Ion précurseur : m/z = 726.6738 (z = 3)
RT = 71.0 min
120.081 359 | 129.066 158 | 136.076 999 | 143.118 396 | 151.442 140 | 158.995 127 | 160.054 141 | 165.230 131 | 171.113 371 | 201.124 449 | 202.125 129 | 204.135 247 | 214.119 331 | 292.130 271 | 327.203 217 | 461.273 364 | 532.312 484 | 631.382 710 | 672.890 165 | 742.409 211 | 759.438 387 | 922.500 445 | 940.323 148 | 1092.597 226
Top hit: AVEYSC[+57.0215]NDFGLYQVASGLGK (prob. 0.90)
PTMs: carbamidomethylation on C6
Mass error: -4.7 ppm
Explained intensity: 69%
Peaks accounted for: 204.135 (y2 +GK) | 461.273 (y5 +SGL) | 532.312 (y6 +A) | 631.382 (y7 +V) | 759.438 (y8 +Q) | 922.500 (y9 +Y) | 171.113 (b2 +AV) | 742.409 (y8-NH3) | 143.118 (a2) | 292.130 (internal YQ) | 120.081 (Imm-F) | 136.076 (Imm-Y)

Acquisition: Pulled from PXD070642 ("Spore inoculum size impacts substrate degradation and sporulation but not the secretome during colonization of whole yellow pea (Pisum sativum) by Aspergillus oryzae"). The study covers Lathyrus oleraceus and Aspergillus oryzae RIB40. Proteins were proteolysed with trypsin. MS instrument: Orbitrap Exploris 480.